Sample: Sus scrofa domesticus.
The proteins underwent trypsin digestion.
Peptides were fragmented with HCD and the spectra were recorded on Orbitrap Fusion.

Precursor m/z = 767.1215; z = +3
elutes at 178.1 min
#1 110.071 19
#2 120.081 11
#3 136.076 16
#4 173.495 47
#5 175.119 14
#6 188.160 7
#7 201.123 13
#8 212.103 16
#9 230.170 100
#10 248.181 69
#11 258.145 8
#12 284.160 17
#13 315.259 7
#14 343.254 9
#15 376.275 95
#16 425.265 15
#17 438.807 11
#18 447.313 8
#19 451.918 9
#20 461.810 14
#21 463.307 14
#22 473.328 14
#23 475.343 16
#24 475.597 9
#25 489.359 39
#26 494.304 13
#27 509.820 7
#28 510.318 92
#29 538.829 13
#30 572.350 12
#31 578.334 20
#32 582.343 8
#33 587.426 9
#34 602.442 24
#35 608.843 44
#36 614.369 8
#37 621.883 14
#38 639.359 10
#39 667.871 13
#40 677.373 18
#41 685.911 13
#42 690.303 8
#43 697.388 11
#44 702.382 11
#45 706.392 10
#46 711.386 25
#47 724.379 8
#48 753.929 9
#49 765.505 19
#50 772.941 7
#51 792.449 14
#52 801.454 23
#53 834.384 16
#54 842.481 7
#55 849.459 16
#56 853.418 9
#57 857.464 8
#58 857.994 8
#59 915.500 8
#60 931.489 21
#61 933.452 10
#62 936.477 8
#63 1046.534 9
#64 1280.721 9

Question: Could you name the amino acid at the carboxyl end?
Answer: Lysine [K].

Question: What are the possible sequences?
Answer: (+229.16)-K(+229.16)LGFN(+0.98)EEGSLYILK(+229.16)
Chance of being right: 95%

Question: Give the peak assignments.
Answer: {"y1": 376.275, "y2": 489.359, "y3": 602.442, "y4": 765.505, "y9": 1280.721, "b1": 587.426, "b5^2": 510.318, "b7^2": 639.359, "b8^2": 667.871, "b9^2": 711.386, "b11^2": 849.459, "b9-H2O^2": 702.382, "int(GSL)": 258.145, "imm. F": 120.081, "imm. Y": 136.076, "whole tag": 230.170}

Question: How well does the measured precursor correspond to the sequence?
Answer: The expected m/z is 767.1221, making the error -0.7 ppm.

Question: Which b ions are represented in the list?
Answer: b1, b5, b7, b8, b9 and b11.

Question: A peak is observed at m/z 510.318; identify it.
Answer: m/z 510.318 is identified as b5^2, representing the first 5 residues (KLGFN), charge 2+.